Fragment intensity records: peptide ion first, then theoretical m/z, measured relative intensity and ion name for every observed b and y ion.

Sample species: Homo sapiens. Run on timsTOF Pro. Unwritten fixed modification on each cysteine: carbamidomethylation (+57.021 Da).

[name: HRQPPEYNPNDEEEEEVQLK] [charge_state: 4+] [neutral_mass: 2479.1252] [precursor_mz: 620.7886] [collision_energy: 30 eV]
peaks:
mz=294.167; y=63; annotation=b2
mz=388.255; y=27; annotation=y3
mz=422.226; y=28; annotation=b3
mz=454.722; y=31; annotation=b7^2
mz=487.324; y=30; annotation=y4
mz=502.251; y=13; annotation=y8^2
mz=511.744; y=100; annotation=b8^2
mz=519.279; y=27; annotation=b4
mz=560.270; y=48; annotation=b9^2
mz=616.331; y=19; annotation=b5
mz=616.366; y=40; annotation=y5
mz=617.292; y=22; annotation=b10^2
mz=674.805; y=27; annotation=b11^2
mz=681.307; y=25; annotation=y11^2
mz=745.374; y=20; annotation=b6
mz=745.409; y=60; annotation=y6
mz=803.848; y=29; annotation=b13^2
mz=868.369; y=24; annotation=b14^2
mz=874.452; y=31; annotation=y7
mz=908.437; y=4; annotation=b7
mz=932.890; y=30; annotation=b15^2
mz=997.412; y=25; annotation=b16^2
mz=1003.494; y=23; annotation=y8
mz=1022.480; y=21; annotation=b8
mz=1233.576; y=25; annotation=b10
$$$$

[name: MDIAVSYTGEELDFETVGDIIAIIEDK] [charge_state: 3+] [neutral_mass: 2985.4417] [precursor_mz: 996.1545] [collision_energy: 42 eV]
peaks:
mz=431.196; y=71; annotation=b4
mz=504.266; y=88; annotation=y4
mz=530.264; y=94; annotation=b5
mz=617.296; y=78; annotation=b6
mz=617.350; y=76; annotation=y5
mz=688.388; y=60; annotation=y6
mz=801.472; y=100; annotation=y7
mz=1086.604; y=31; annotation=y10
$$$$

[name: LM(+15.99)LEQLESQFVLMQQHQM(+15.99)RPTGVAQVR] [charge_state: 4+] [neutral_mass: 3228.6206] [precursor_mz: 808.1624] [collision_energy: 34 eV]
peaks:
mz=261.127; y=70; annotation=b2
mz=374.211; y=91; annotation=b3
mz=473.283; y=42; annotation=y4
mz=492.291; y=100; annotation=y9^2
mz=503.253; y=50; annotation=b4
mz=572.352; y=36; annotation=y5
mz=629.373; y=54; annotation=y6
mz=631.312; y=82; annotation=b5
mz=698.367; y=59; annotation=y12^2
mz=730.421; y=40; annotation=y7
mz=744.396; y=98; annotation=b6
mz=762.397; y=67; annotation=y13^2
mz=826.426; y=86; annotation=y14^2
mz=873.439; y=19; annotation=b7
mz=891.946; y=60; annotation=y15^2
mz=948.488; y=50; annotation=y16^2
mz=1071.557; y=70; annotation=y18^2
mz=1088.529; y=39; annotation=b9
$$$$

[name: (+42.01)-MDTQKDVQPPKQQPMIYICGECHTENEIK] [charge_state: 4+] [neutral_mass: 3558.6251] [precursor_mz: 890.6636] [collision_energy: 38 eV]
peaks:
mz=260.197; y=100; annotation=y2
mz=390.133; y=60; annotation=b3
mz=503.282; y=58; annotation=y4
mz=515.735; y=52; annotation=y8^2
mz=518.192; y=43; annotation=b4
mz=646.286; y=30; annotation=b5
mz=719.853; y=49; annotation=b12^2
mz=733.373; y=61; annotation=y6
mz=761.313; y=50; annotation=b6
mz=860.382; y=78; annotation=b7
mz=870.432; y=47; annotation=y7
mz=954.471; y=73; annotation=b16^2
mz=988.440; y=7; annotation=b8
mz=1030.462; y=16; annotation=y8
mz=1036.003; y=73; annotation=b17^2
mz=1125.503; y=62; annotation=y18^2
$$$$